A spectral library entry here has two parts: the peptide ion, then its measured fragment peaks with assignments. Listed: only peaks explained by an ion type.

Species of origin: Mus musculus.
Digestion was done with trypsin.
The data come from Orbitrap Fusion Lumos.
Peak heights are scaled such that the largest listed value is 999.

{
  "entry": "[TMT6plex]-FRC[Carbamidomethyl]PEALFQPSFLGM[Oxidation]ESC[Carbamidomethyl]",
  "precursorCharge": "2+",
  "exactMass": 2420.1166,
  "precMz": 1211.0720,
  "data": [[120.081, 893, "imm(F)"], [133.043, 174, "imm(C(cam))"], [179.049, 999, "y1"], [230.171, 497, "intact tag"], [266.081, 572, "y2"], [314.151, 412, "internal PSF-H2O"], [332.161, 483, "internal PSF"], [334.106, 189, "internal GM[Oxidation]E"], [377.240, 264, "b1"], [516.313, 333, "b2-NH3"], [533.341, 227, "b2"], [676.345, 243, "b3-NH3"], [689.862, 788, "b9++"], [902.441, 568, "b5-NH3"], [919.469, 418, "b5"], [962.507, 224, "a6"], [973.477, 541, "b6-NH3"], [990.505, 246, "b6"], [1075.593, 319, "a7"], [1086.561, 259, "b7-NH3"], [1103.589, 578, "b7"], [1222.660, 815, "a8"], [1250.655, 450, "b8"], [1350.716, 640, "a9"], [1351.724, 675, "a9 isotope"], [1378.716, 449, "b9"]]
}
Probability correct: 85%
Other candidates: [TMT6plex]-FRC[Carbamidomethyl]PEALFQP[Oxidation]SFLGMESC[Carbamidomethyl] 10%

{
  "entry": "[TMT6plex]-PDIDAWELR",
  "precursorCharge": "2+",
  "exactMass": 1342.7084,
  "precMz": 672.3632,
  "data": [[157.109, 40, "y1-H2O"], [158.093, 215, "y1-NH3"], [159.092, 344, "imm(W)"], [175.119, 690, "y1"], [230.171, 999, "intact tag"], [258.124, 73, "internal AW"], [271.177, 145, "y2-NH3"], [288.203, 711, "y2"], [387.167, 63, "internal AWE"], [417.246, 49, "y3"], [442.250, 429, "b2"], [555.333, 61, "b3"], [603.327, 48, "y4"], [670.362, 575, "b4"], [674.363, 721, "y5"], [713.403, 61, "a5"], [741.399, 428, "b5"], [789.390, 54, "y6"], [899.481, 156, "a6"], [902.473, 296, "y7"], [927.474, 173, "b6"], [1017.498, 50, "y8"], [1028.526, 42, "a7"], [1056.519, 152, "b7"]]
}
Probability correct: 99%

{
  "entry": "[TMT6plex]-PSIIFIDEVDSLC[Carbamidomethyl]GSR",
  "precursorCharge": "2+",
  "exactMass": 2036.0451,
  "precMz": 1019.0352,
  "data": [[120.081, 128, "imm(F)"], [133.043, 98, "imm(C(cam))"], [158.093, 72, "y1-NH3"], [175.119, 216, "y1"], [218.060, 43, "internal C[Carbamidomethyl]G"], [230.171, 999, "intact tag"], [245.077, 72, "internal DE"], [302.146, 43, "y3-NH3"], [319.173, 65, "y3"], [376.188, 56, "internal FID"], [386.261, 132, "a2"], [396.246, 71, "b2-H2O"], [414.256, 467, "b2"], [462.178, 97, "y4-NH3"], [499.346, 307, "a3"], [509.330, 87, "b3-H2O"], [527.340, 343, "b3"], [640.425, 272, "b4"], [661.310, 51, "y6-H2O"], [679.321, 597, "y6"], [759.494, 43, "a5"], [787.494, 182, "b5"], [893.419, 44, "y8"], [900.580, 56, "b6"], [1015.605, 98, "b7"], [1022.460, 176, "y9"], [1397.643, 62, "y12"], [1398.641, 67, "y12 isotope"]]
}
Probability correct: 99%